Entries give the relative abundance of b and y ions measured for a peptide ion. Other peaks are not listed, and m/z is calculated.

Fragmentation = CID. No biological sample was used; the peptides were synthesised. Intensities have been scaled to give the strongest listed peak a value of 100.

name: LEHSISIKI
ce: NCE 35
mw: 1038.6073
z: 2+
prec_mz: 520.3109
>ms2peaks
[234.116,2] b4++
[243.134,8] b2
[260.197,100] y2
[287.202,2] y5++
[334.174,1] b6++
[373.281,3] y3
[380.193,3] b3
[390.716,6] b7++
[399.248,27] y7++
[454.764,32] b8++
[460.313,3] y4
[463.769,50] y8++
[467.225,24] b4
[573.397,2] y5
[580.309,2] b5
[660.429,5] y6
[667.341,4] b6
[780.425,10] b7
[797.488,5] y7
[908.520,6] b8
[926.531,1] y8
//

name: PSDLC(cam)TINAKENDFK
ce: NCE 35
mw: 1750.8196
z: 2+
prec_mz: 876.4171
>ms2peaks
[294.181,43] y2
[300.119,23] b3
[409.208,7] y3
[413.203,20] b4
[426.217,1] y7++
[483.238,2] y8++
[523.251,21] y4
[573.234,20] b5
[590.304,2] y10++
[615.295,3] b11++
[652.294,34] y5
[670.319,5] y11++
[672.317,10] b12++
[674.281,11] b6
[726.861,60] y12++
[729.830,25] b13++
[780.389,44] y6
[784.375,26] y13++
[787.365,18] b7
[803.364,24] b14++
[827.891,17] y14++
[851.426,33] y7
[901.408,9] b8
[965.469,86] y8
[972.445,17] b9
[1078.553,39] y9
[1100.541,16] b10
[1179.600,61] y10
[1229.583,19] b11
[1339.631,44] y11
[1343.626,12] b12
[1452.715,7] y12
[1458.653,100] b13
[1567.742,1] y13
[1605.721,6] b14
//

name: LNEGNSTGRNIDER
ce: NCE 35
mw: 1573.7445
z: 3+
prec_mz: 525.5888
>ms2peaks
[175.119,3] y1
[210.098,1] y3++
[228.134,19] b2
[266.640,1] y4++
[304.162,26] y2
[323.661,1] y5++
[357.177,8] b3
[401.712,2] y6++
[414.198,1] b4
[419.188,9] y3
[430.223,12] y7++
[465.225,1] b9++
[480.746,11] y8++
[524.263,1] y9++
[528.241,1] b5
[532.273,1] y4
[578.789,3] b11++
[581.284,20] y10++
[609.795,46] y11++
[615.273,1] b6
[636.302,11] b12++
[646.315,3] y5
[674.316,100] y12++
[700.824,1] b13++
[716.321,1] b7
[731.337,32] y13++
[773.342,1] b8
[802.417,1] y6
[859.438,1] y7
[929.444,1] b9
[1043.486,1] b10
[1047.518,1] y9
[1271.597,1] b12
//

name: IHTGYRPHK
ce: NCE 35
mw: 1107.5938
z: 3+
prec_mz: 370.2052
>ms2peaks
[147.113,2] y1
[191.116,1] y3++
[205.113,1] b4++
[251.150,6] b2
[269.166,1] y4++
[284.172,1] y2
[286.645,1] b5++
[350.698,2] y5++
[352.198,11] b3
[364.696,100] b6++
[379.209,1] y6++
[381.224,1] y3
[409.219,1] b4
[413.222,1] b7++
[429.733,12] y7++
[481.751,7] b8++
[498.262,4] y8++
[537.326,1] y4
[572.283,1] b5
[728.384,1] b6
[757.410,1] y6
[858.458,1] y7
//

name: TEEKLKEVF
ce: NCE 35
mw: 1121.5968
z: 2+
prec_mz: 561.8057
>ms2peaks
[166.086,16] y1
[231.098,44] b2
[265.155,13] y2
[301.163,1] b5++
[318.192,1] y5++
[360.140,12] b3
[365.211,4] b6++
[382.239,2] y6++
[394.197,4] y3
[429.732,13] b7++
[446.761,26] y7++
[479.266,100] b8++
[488.235,22] b4
[511.282,10] y8++
[522.292,21] y4
[601.319,21] b5
[635.376,23] y5
[729.414,13] b6
[763.471,19] y6
[858.457,21] b7
[892.514,40] y7
[957.525,36] b8
[1021.556,1] y8
//

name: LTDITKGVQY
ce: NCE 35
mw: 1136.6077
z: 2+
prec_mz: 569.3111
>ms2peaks
[182.081,21] y1
[215.139,13] b2
[310.140,15] y2
[330.166,13] b3
[348.190,2] y6++
[365.211,1] b7++
[409.208,3] y3
[443.250,17] b4
[462.245,4] y8++
[466.230,7] y4
[478.774,100] b9++
[512.769,9] y9++
[544.298,13] b5
[594.325,15] y5
[672.393,8] b6
[695.372,35] y6
[729.414,3] b7
[808.456,13] y7
[828.483,35] b8
[923.483,40] y8
[956.541,41] b9
[1024.531,3] y9
//

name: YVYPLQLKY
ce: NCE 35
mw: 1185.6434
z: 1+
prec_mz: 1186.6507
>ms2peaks
[423.260,2] y3
[426.202,1] b3
[523.255,2] b4
[551.319,10] y4
[636.339,5] b5
[664.403,2] y5
[761.456,100] y6
[764.398,21] b6
[877.482,60] b7
[924.519,61] y7
[1005.577,15] b8
[1023.587,7] y8
//

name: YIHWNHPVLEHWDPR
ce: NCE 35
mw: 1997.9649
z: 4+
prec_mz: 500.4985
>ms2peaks
[175.119,7] y1
[194.103,1] y3++
[207.610,1] b3++
[237.450,1] y5+++
[272.172,100] y2
[277.155,3] b2
[280.465,1] y6+++
[284.470,1] b6+++
[287.143,1] y4++
[318.159,1] y7+++
[351.182,1] y8+++
[355.672,1] y5++
[383.533,14] y9+++
[387.199,3] y3
[387.538,3] b9+++
[414.214,6] b3
[420.193,1] y6++
[426.201,7] b6++
[429.219,2] y10+++
[430.552,1] b10+++
[467.234,1] y11+++
[476.239,8] b11+++
[476.735,8] y7++
[524.262,2] b8++
[529.260,4] y12+++
[538.265,2] b12+++
[573.278,3] y4
[574.946,15] y13+++
[580.804,1] b9++
[600.293,1] b4
[608.958,1] b14+++
[612.641,1] y14+++
[643.325,2] y10++
[645.325,5] b10++
[700.347,2] y11++
[710.337,1] y5
[713.854,7] b11++
[714.336,7] b5
[793.387,1] y12++
[839.379,1] y6
[851.395,6] b6
[912.934,1] b14++
[952.464,1] y7
[1047.516,1] b8
[1148.585,1] y9
[1160.600,1] b9
[1289.643,1] b10
//

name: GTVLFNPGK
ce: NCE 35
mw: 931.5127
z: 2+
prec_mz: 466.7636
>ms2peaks
[147.113,1] y1
[159.076,3] b2
[204.134,1] y2
[258.145,15] b3
[301.187,14] y3
[338.195,1] y6++
[371.229,39] b4
[387.729,39] y7++
[415.230,24] y4
[438.253,1] y8++
[518.297,13] b5
[562.298,100] y5
[632.340,9] b6
[675.382,61] y6
[729.393,1] b7
[774.451,17] y7
[786.414,2] b8
//

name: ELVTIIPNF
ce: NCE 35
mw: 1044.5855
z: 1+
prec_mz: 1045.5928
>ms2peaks
[342.202,2] b3
[377.182,18] y3
[443.250,3] b4
[490.266,22] y4
[556.334,31] b5
[603.350,2] y5
[669.418,100] b6
[704.398,4] y6
[766.471,2] b7
[803.466,2] y7
[880.514,4] b8
[916.550,1] y8
//

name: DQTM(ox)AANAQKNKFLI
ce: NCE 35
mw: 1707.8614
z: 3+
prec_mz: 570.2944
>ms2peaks
[244.093,9] b2
[245.186,2] y2
[317.700,1] y5++
[345.140,2] b3
[381.747,1] y6++
[392.254,1] y3
[445.777,1] y7++
[481.295,2] y8++
[492.176,2] b4
[520.349,7] y4
[538.245,6] b10++
[538.317,6] y9++
[563.213,1] b5
[573.835,1] y10++
[595.267,1] b11++
[609.354,17] y11++
[634.250,2] b6
[634.392,2] y5
[682.871,43] y12++
[732.849,3] b13++
[733.395,100] y13++
[748.293,2] b7
[762.487,1] y6
[789.391,20] b14++
[797.424,1] y14++
[819.330,1] b8
[890.546,1] y7
[947.389,1] b9
[961.583,1] y8
[1075.484,1] b10
[1075.626,1] y9
[1146.663,1] y10
[1189.527,1] b11
[1217.700,1] y11
[1317.622,1] b12
//